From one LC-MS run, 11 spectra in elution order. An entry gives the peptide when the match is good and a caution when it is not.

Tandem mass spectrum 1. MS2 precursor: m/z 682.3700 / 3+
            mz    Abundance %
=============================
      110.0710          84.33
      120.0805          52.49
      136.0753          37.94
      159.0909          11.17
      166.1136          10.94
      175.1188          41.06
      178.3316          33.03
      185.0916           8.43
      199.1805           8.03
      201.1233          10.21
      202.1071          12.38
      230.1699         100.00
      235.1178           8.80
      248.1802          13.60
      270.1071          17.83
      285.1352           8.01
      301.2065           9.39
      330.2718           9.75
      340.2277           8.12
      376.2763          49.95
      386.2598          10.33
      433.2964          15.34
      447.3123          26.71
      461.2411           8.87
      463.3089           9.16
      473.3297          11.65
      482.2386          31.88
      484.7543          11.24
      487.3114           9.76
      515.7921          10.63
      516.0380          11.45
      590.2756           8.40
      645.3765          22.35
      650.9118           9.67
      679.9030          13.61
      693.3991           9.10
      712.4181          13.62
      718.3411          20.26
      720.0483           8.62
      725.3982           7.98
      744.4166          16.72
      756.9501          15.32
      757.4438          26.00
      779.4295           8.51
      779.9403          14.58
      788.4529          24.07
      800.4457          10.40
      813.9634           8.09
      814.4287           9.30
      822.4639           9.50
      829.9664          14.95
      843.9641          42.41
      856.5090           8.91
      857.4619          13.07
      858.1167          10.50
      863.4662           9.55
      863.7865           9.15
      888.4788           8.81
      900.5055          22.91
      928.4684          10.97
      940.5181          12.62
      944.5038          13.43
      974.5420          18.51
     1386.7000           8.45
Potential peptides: no confident match

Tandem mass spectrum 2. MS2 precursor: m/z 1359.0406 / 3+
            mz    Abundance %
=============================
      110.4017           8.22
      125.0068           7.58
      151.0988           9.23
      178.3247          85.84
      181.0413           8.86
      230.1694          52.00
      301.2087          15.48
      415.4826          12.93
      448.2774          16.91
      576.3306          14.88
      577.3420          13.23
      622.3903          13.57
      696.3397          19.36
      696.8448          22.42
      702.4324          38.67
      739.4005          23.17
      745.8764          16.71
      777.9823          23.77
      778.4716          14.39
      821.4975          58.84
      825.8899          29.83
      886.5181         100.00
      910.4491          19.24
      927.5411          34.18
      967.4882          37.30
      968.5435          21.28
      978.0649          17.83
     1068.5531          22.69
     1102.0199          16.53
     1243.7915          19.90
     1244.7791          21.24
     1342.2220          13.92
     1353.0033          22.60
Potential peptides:
  [TMT6plex]-AFQYVETHGEVC[Carbamidomethyl]PANWTPDSPTIK[TMT6plex]PSPAASK[TMT6plex] with an M+2 precursor | near certain
Modified residues: a TMT 6/10/11-plex tag on the N-terminus, carbamidomethylation on C12, a TMT 6/10/11-plex tag on K24 and a TMT 6/10/11-plex tag on K31 | Molecular formula: C175[13C]12H285N42[15N]3O54S | Theoretical neutral mass: 4072.0973 Da | Matched intensity: 65% | Backbone bonds with an ion: 15 of 30 | From protein: Thioredoxin-dependent peroxide reductase, mitochondrial (PRDX3, P30048) | Order not shown by the fragments: V5-T7, H8-E10, P13-W16, P18-D19, P21-I23, P25-S26, P27-K31
Labelled peaks: 702.4324 = y5 | 886.5181 = y7 | 1243.7915 = y8 | 622.3903 = y8²⁺ | 777.9823 = y11²⁺ | 821.4975 = y12²⁺ | 927.5411 = y14²⁺ | 978.0649 = y15²⁺ | 301.2087 = b1 | 448.2774 = b2 | 576.3306 = b3 | 739.4005 = b4 | 1068.5531 = b7 | 696.3397 = b10²⁺ | 745.8764 = b11²⁺ | 825.8899 = b12²⁺ | 1102.0199 = b17-NH3²⁺ | 230.1694 = cleaved tag | 696.8448 = b10²⁺ isotope

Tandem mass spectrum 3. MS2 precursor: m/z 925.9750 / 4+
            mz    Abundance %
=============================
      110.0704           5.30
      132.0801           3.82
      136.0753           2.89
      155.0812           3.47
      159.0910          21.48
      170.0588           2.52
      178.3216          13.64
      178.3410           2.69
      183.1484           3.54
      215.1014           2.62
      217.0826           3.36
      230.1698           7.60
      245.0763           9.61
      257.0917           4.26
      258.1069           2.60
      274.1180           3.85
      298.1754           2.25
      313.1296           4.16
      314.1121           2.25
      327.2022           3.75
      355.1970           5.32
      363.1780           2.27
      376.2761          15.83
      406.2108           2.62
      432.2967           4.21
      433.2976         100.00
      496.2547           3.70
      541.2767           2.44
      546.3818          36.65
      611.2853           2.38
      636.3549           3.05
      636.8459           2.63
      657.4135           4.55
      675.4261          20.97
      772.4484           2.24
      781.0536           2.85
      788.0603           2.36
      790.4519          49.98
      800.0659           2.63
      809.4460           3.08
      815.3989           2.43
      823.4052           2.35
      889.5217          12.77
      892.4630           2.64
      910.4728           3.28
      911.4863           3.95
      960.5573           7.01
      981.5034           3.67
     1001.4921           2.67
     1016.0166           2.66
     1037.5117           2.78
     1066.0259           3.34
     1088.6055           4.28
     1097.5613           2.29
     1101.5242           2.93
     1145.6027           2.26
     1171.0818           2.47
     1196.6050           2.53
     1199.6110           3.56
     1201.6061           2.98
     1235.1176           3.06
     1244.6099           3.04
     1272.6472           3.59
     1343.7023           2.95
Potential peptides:
  WSGPLSLQEVDEQPQHPLHVTYAGAAVDELGK[TMT6plex] | very likely
Modified residues: a TMT 6/10/11-plex tag on K32 | Molecular formula: C163[13C]4H255N42[15N]O52 | Theoretical neutral mass: 3699.8736 Da | Mass error: -0.7 ppm | Matched intensity: 73% | Backbone bonds with an ion: 11 of 31 | From protein: Phosphatidylethanolamine-binding protein 1 (PEBP1, P30086) | Order not shown by the fragments: W1-S2, G3-L5, S6-V10, D11-A23, G24-A25
Labelled peaks: 376.2761 = y1 | 433.2976 = y2 | 546.3818 = y3 | 675.4261 = y4 | 790.4519 = y5 | 889.5217 = y6 | 960.5573 = y7 | 1088.6055 = y9 | 274.1180 = b2 | 541.2767 = b5 | 1097.5613 = b10 | 657.4135 = y4-H2O | 772.4484 = y5-H2O | 313.1296 = b3-H2O | 155.0812 = int(GP) | 215.1014 = int(VD) | 217.0826 = int(DE-CO) | 245.0763 = int(DE) | 258.1069 = int(QE) | 298.1754 = int(PLS) | 355.1970 = int(SGPL) | 363.1780 = int(PQH) | 110.0704 = imm(H) | 136.0753 = imm(Y) | 159.0910 = imm(W) | 230.1698 = cleaved tag

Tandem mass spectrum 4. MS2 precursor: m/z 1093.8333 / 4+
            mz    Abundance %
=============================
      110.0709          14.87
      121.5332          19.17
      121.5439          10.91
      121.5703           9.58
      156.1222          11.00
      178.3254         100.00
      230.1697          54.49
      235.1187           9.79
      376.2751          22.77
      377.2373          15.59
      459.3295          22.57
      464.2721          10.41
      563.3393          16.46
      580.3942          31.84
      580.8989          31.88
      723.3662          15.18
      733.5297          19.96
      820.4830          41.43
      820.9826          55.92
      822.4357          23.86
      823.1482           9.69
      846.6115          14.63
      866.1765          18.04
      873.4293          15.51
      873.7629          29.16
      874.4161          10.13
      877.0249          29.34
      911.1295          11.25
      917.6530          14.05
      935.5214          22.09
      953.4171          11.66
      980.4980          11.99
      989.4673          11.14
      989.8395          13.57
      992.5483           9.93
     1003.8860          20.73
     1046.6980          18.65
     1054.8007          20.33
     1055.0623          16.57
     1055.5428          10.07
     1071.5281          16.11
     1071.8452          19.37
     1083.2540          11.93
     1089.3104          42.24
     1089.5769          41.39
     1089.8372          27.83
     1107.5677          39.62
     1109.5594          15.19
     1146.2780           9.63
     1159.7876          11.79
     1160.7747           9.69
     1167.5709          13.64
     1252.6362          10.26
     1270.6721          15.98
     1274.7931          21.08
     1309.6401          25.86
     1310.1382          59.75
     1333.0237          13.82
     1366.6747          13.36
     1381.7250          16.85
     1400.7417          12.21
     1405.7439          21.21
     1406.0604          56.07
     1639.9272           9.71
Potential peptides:
  [TMT6plex]-FSVC[Carbamidomethyl]VLGDQQ[Deamidated]HC[Carbamidomethyl]DEAK[TMT6plex]AVDIPHMDIEALK[TMT6plex]K[TMT6plex] with an M+1 precursor | toss-up
  [TMT6plex]-FSVC[Carbamidomethyl]VLGDQ[Deamidated]QHC[Carbamidomethyl]DEAK[TMT6plex]AVDIPHMDIEALK[TMT6plex]K[TMT6plex] with an M+1 precursor | long shot
  [TMT6plex]-FSVC[Carbamidomethyl]VLGDQQHC[Carbamidomethyl]DEAK[TMT6plex]AVDIPHMDIEALK[TMT6plex]K[TMT6plex] with an M+2 precursor | long shot
The extra dalton could be deamidation or an isotope peak.
From protein: Large ribosomal subunit protein uL1 (RPL10A, P62906)
Labelled peaks under the best match: 376.2751 = y1 | 733.5297 = y2 | 846.6115 = y3 | 917.6530 = y4 | 459.3295 = y4²⁺ | 1046.6980 = y5 | 1159.7876 = y6 | 580.3942 = y6²⁺ | 1274.7931 = y7 | 820.4830 = y10²⁺ | 877.0249 = y11²⁺ | 1146.2780 = y24³⁺ | 377.2373 = b1 | 464.2721 = b2 | 563.3393 = b3 | 723.3662 = b4 | 822.4357 = b5 | 935.5214 = b6 | 992.5483 = b7 | 1107.5677 = b8 | 953.4171 = b14²⁺ | 1167.5709 = b16²⁺ | 1252.6362 = b18²⁺ | 1310.1382 = b19²⁺ | 873.7629 = b19³⁺ | 1366.6747 = b20²⁺ | 1071.5281 = b24³⁺ | 1089.5769 = b8-H2O | 1089.3104 = prec-NH3⁴⁺ | 235.1187 = int(PH) | 110.0709 = imm(H) | 230.1697 = cleaved tag | 580.8989 = y6²⁺ isotope | 820.9826 = y10²⁺ isotope

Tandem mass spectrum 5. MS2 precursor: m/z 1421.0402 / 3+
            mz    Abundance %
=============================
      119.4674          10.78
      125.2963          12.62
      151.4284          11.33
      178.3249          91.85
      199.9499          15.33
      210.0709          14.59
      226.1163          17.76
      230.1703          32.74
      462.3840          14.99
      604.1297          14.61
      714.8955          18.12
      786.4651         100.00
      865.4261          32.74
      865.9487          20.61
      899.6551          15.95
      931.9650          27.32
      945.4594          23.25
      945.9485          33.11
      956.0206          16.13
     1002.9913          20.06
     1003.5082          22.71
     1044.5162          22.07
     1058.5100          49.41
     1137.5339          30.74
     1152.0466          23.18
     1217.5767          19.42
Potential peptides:
  [TMT6plex]-K[TMT6plex]FC[Carbamidomethyl]AGGSYVGEDC[Carbamidomethyl]PQWMVPITISTSEDPNQAK[TMT6plex] with an M+1 precursor | toss-up
Labelled peaks: 786.4651 = y5 | 714.8955 = b9²⁺ | 865.4261 = b12²⁺ | 945.4594 = b13²⁺ | 230.1703 = cleaved tag

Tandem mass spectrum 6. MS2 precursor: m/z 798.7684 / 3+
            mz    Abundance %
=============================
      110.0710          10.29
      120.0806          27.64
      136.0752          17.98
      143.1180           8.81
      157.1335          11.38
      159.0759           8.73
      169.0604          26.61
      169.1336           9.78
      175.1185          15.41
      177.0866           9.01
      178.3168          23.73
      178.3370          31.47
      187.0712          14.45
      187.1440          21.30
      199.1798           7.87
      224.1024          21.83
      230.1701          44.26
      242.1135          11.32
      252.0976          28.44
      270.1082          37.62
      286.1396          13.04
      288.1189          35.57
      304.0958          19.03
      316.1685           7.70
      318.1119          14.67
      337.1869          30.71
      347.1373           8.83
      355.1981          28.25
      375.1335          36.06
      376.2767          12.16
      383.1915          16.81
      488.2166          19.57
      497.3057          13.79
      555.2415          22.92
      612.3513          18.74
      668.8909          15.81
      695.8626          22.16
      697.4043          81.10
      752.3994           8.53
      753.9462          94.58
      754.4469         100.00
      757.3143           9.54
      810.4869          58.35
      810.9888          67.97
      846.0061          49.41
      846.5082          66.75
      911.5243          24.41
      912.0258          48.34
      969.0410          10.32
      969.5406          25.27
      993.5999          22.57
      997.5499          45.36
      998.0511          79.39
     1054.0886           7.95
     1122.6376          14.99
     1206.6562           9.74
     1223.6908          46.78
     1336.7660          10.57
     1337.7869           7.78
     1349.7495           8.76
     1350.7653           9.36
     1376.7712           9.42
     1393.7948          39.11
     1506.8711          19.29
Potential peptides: none found

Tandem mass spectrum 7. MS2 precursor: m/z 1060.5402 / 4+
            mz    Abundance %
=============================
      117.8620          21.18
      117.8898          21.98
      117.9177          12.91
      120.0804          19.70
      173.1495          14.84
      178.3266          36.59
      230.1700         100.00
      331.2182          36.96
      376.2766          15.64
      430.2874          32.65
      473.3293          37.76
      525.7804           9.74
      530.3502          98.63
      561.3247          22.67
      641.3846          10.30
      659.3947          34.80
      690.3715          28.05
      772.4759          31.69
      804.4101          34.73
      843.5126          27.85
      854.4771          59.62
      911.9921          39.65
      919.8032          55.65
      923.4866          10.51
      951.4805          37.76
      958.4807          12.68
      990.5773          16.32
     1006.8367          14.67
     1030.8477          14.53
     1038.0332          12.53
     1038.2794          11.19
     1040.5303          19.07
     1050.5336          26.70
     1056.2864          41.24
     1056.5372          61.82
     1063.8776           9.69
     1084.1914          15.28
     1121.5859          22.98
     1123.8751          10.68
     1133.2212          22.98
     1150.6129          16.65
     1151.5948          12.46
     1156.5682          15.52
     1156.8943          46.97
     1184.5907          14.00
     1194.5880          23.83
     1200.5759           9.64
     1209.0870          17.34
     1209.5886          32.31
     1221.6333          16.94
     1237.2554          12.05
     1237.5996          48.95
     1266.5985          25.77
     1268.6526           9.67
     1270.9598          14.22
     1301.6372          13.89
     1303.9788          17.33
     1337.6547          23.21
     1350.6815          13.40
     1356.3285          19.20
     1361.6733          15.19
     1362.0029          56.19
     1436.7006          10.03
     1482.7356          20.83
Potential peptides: unidentified

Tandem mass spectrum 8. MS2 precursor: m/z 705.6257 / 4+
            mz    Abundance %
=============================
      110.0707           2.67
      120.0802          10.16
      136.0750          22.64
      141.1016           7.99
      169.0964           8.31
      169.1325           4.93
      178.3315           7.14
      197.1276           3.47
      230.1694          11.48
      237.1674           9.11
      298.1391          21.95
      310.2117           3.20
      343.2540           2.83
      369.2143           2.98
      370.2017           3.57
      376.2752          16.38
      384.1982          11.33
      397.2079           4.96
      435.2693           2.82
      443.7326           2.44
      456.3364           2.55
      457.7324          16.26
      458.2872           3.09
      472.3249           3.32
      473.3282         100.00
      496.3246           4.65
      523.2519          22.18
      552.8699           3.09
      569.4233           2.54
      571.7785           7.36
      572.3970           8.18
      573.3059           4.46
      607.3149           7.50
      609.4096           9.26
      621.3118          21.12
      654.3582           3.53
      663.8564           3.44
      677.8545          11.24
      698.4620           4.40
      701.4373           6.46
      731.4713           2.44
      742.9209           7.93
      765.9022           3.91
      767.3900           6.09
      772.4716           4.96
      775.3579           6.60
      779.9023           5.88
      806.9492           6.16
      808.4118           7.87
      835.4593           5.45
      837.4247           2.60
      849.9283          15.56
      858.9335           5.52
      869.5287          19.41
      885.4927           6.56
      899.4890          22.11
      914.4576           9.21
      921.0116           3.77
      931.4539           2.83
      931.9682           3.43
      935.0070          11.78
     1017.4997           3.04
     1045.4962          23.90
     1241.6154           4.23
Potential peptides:
  [TMT6plex]-LN[Deamidated]DGHFMPVLGFGTYAPAEVPK[TMT6plex] | near certain
Modified residues: a TMT 6/10/11-plex tag on the N-terminus, deamidation on N2 and a TMT 6/10/11-plex tag on K22 | Molecular formula: C126[13C]8H201N27[15N]2O35S | Theoretical neutral mass: 2818.4770 Da | Mass error: -1.2 ppm | Matched intensity: 75% | Backbone bonds with an ion: 17 of 21 | Order not shown by the fragments: N2-D3, G4-H5, G11-F12, Y15-A16
Labelled peaks: 376.2752 = y1 | 473.3282 = y2 | 237.1674 = y2²⁺ | 572.3970 = y3 | 701.4373 = y4 | 772.4716 = y5 | 869.5287 = y6 | 435.2693 = y6²⁺ | 343.2540 = b1 | 573.3059 = b3 | 767.3900 = b5 | 384.1982 = b5²⁺ | 914.4576 = b6 | 457.7324 = b6²⁺ | 1045.4962 = b7 | 523.2519 = b7²⁺ | 571.7785 = b8²⁺ | 1241.6154 = b9 | 621.3118 = b9²⁺ | 677.8545 = b10²⁺ | 779.9023 = b12²⁺ | 808.4118 = b13²⁺ | 858.9335 = b14²⁺ | 849.9283 = b14-H2O²⁺ | 931.4539 = b15-H2O²⁺ | 1017.4997 = a7 | 141.1016 = int(AP-CO) | 169.0964 = int(AP) | 169.1325 = int(PV-CO) | 197.1276 = int(PV) | 298.1391 = int(PAE) | 310.2117 = int(PVL) | 397.2079 = int(PAEV) | 110.0707 = imm(H) | 120.0802 = imm(F) | 136.0750 = imm(Y) | 230.1694 = cleaved tag

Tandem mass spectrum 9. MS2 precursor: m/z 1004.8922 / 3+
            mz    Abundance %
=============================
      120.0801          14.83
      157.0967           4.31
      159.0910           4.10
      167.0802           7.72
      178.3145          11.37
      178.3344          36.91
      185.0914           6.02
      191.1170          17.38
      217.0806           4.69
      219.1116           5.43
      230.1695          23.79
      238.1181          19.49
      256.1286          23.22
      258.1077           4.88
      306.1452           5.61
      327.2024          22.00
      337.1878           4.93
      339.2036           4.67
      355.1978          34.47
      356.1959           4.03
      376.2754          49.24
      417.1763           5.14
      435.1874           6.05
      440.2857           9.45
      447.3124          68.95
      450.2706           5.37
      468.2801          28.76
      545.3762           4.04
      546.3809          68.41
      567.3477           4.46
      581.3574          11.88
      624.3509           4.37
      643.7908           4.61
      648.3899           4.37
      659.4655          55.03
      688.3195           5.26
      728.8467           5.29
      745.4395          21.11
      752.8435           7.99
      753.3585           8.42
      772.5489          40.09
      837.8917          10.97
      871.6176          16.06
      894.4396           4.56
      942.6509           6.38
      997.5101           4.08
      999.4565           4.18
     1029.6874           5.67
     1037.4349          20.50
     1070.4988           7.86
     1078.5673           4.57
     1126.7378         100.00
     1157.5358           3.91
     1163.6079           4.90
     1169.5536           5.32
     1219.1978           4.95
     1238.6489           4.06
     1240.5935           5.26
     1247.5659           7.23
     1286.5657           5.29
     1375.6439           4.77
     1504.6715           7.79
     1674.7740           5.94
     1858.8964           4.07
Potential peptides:
  AFSEADMERPLQELGLVPSAVLIVAK[TMT6plex] | near certain
Modified residues: a TMT 6/10/11-plex tag on K26 | Molecular formula: C133[13C]4H227N32[15N]O40S | Theoretical neutral mass: 3011.6568 Da | Mass error: -0.7 ppm | Matched intensity: 75% | Backbone bonds with an ion: 18 of 25 | From protein: UBX domain-containing protein 1 (UBXN1, Q04323) | Order not shown by the fragments: A1-F2, A5-R9, P10-L11, L14-G15
Labelled peaks: 376.2754 = y1 | 447.3124 = y2 | 546.3809 = y3 | 659.4655 = y4 | 772.5489 = y5 | 871.6176 = y6 | 942.6509 = y7 | 1029.6874 = y8 | 1126.7378 = y9 | 219.1116 = b2 | 306.1452 = b3 | 435.1874 = b4 | 1037.4349 = b9 | 1247.5659 = b11 | 688.3195 = b12²⁺ | 1504.6715 = b13 | 752.8435 = b13²⁺ | 1674.7740 = b15 | 837.8917 = b15²⁺ | 894.4396 = b16²⁺ | 417.1763 = b4-H2O | 191.1170 = a2 | 157.0967 = int(PS-CO) | 167.0802 = int(PS-H2O) | 185.0914 = int(PS) | 217.0806 = int(SE) | 238.1181 = int(PSA-H2O) | 256.1286 = int(PSA) | 258.1077 = int(QE) | 339.2036 = int(PLQ) | 355.1978 = int(VPSA) | 468.2801 = int(PSAVL) | 120.0801 = imm(F) | 230.1695 = cleaved tag

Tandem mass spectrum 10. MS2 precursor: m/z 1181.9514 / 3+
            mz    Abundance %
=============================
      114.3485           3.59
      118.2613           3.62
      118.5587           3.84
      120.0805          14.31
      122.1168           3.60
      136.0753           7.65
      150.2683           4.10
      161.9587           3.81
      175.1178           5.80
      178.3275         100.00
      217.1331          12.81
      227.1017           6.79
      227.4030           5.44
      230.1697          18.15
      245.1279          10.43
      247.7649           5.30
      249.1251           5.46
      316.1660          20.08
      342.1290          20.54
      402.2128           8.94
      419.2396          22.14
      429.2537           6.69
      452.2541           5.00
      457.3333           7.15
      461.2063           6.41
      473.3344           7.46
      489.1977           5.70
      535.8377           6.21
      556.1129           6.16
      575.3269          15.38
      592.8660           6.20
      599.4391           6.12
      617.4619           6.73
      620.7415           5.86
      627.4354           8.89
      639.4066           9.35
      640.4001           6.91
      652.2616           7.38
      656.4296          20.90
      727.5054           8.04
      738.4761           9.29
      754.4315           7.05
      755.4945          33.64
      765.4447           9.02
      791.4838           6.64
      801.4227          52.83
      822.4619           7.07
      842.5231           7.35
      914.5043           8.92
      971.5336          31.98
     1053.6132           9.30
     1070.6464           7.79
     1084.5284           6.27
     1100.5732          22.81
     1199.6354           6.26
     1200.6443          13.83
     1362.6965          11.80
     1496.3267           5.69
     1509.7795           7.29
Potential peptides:
  QAVK[TMT6plex]VPFALFESFPEDFYVEGLPEGVPFR | very likely
Modified residues: a TMT 6/10/11-plex tag on K4 | Molecular formula: C168[13C]4H248N35[15N]O45 | Theoretical neutral mass: 3542.8329 Da | Mass error: -0.1 ppm | Matched intensity: 61% | Backbone bonds with an ion: 13 of 28 | From protein: General transcription factor II-I (GTF2I, P78347) | Order not shown by the fragments: Q1-K4, P6-A8, L9-D16, P23-E24, G25-V26, P27-F28
Labelled peaks: 175.1178 = y1 | 419.2396 = y3 | 575.3269 = y5 | 801.4227 = y7 | 914.5043 = y8 | 971.5336 = y9 | 1100.5732 = y10 | 1199.6354 = y11 | 1362.6965 = y12 | 1509.7795 = y13 | 656.4296 = b4 | 755.4945 = b5 | 1070.6464 = b8 | 535.8377 = b8²⁺ | 402.2128 = y3-NH3 | 639.4066 = b4-NH3 | 738.4761 = b5-NH3 | 1053.6132 = b8-NH3 | 217.1331 = int(PF-CO) | 227.1017 = int(PE) | 245.1279 = int(PF) | 316.1660 = int(PFA) | 342.1290 = int(PED) | 457.3333 = int(VK[TMT6plex]) | 489.1977 = int(FPED) | 627.4354 = int(AVK[TMT6plex]V) | 652.2616 = int(PEDFY) | 120.0805 = imm(F) | 136.0753 = imm(Y) | 230.1697 = cleaved tag

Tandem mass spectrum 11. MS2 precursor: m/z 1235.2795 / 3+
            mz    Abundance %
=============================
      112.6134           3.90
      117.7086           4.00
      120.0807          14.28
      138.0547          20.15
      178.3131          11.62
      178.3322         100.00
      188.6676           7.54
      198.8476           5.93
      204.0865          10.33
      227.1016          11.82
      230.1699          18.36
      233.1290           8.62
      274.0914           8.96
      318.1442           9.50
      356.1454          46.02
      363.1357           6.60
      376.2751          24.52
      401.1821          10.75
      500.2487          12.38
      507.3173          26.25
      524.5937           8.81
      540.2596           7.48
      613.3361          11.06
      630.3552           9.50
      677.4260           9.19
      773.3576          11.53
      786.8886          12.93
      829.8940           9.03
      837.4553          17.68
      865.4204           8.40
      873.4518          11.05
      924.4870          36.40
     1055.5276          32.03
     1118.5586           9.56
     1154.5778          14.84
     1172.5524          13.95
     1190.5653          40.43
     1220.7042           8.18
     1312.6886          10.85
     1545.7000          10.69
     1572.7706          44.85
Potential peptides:
  IFVGNVDGADTTPEELAALFAPYGTVMSC[Carbamidomethyl]AVMK[TMT6plex] | very likely
Modified residues: carbamidomethylation on C29 and a TMT 6/10/11-plex tag on K33 | Molecular formula: C162[13C]4H260N37[15N]O51S3 | Theoretical neutral mass: 3702.8186 Da | Mass error: -0.5 ppm | Matched intensity: 61% | Backbone bonds with an ion: 13 of 32 | From protein: RNA-binding protein 14 (RBM14, Q96PK6) | Order not shown by the fragments: I1-V6, D7-A9, D10-T12, P13-E15, L16-A21, P22-Y23, G24-T25, A30-V31
Labelled peaks: 376.2751 = y1 | 507.3173 = y2 | 677.4260 = y4 | 837.4553 = y5 | 924.4870 = y6 | 1055.5276 = y7 | 1154.5778 = y8 | 1312.6886 = y10 | 1572.7706 = y12 | 786.8886 = y12²⁺ | 630.3552 = b6 | 873.4518 = b9 | 1190.5653 = b12 | 1545.7000 = b15 | 613.3361 = b6-NH3 | 1172.5524 = b12-H2O | 227.1016 = int(PE) | 318.1442 = int(PYG) | 356.1454 = int(PEE) | 120.0807 = imm(F) | 230.1699 = cleaved tag

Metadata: The sample material stems from Homo sapiens. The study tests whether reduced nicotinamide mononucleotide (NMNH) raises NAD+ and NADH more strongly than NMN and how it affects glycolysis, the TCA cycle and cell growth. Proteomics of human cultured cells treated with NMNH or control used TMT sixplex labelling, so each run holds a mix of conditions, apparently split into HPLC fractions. The sample: material: cultured cells. The digesting enzyme was trypsin. For these measurements the instrument was Orbitrap Fusion Lumos and fragmentation was done by HCD.